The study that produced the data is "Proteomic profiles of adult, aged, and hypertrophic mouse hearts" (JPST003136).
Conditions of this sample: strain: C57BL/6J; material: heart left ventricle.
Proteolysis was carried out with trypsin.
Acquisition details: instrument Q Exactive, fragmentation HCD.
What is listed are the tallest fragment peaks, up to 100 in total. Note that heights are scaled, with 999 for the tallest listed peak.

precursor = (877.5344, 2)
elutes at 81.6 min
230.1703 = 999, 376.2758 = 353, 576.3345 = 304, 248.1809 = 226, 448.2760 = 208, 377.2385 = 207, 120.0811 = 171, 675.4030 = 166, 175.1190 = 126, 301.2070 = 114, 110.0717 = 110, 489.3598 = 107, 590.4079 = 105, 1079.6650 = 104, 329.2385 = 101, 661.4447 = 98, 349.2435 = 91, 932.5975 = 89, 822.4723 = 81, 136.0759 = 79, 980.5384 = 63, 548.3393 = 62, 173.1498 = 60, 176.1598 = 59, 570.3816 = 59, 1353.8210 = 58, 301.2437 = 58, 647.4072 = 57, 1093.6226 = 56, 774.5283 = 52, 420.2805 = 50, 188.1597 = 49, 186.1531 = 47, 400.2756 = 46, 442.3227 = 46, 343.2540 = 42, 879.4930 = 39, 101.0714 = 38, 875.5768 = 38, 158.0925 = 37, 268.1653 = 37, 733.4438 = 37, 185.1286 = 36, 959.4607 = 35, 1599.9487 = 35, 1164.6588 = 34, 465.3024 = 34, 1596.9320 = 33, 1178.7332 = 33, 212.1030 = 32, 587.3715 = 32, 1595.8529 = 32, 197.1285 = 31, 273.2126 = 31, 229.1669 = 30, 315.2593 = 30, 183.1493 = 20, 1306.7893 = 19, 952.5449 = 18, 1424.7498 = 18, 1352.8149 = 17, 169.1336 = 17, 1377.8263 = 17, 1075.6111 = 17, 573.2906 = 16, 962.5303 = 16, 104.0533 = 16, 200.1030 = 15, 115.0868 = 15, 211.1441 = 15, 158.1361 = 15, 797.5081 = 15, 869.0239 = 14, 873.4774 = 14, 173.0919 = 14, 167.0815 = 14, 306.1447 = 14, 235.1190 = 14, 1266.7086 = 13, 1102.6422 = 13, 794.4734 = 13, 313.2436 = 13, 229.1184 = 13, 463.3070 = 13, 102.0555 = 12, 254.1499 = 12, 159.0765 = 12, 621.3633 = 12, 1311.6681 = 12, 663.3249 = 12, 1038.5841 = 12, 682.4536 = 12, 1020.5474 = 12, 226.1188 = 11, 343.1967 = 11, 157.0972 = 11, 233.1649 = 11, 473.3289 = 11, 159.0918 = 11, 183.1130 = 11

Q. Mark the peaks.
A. y1 376.2758, y2 489.3598, y3 590.4079, y4 661.4447, y5 774.5283, y6 875.5768, y7 932.5975, y8 1079.6650, y9 1178.7332, y10 1306.7893, y11 1377.8263, b1 377.2385, b2 448.2760, b3 576.3345, b4 675.4030, b5 822.4723, b6 879.4930, b7 980.5384, b8 1093.6226, b9 1164.6588, b7-H2O 962.5303, b8-H2O 1075.6111, a1 349.2435, a2 420.2805, a3 548.3393, a4 647.4072, a5 794.4734, a7 952.5449, p-NH3^2 869.0239, GT internal 159.0765, AT internal 173.0919, LA internal 185.1286, AQ internal 200.1030, FGT internal 306.1447, GTLA internal 343.1967, Q immonium 101.0714, F immonium 120.0811, whole tag 230.1703

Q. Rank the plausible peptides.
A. {"[+229.1629]-FAQVFGTLATLK[+229.1629]": "99%"}

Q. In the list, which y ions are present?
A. y1, y2, y3, y4, y5, y6, y7, y8, y9, y10 and y11.

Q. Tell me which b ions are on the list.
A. b1, b2, b3, b4, b5, b6, b7, b8 and b9.

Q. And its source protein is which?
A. Transmembrane protein 186 (Tmem186, Q9CR76), residues 202 to 213.

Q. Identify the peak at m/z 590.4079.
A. You are looking at y3 at m/z 590.4079, which corresponds to the last 3 residues (TLK), charge 1+.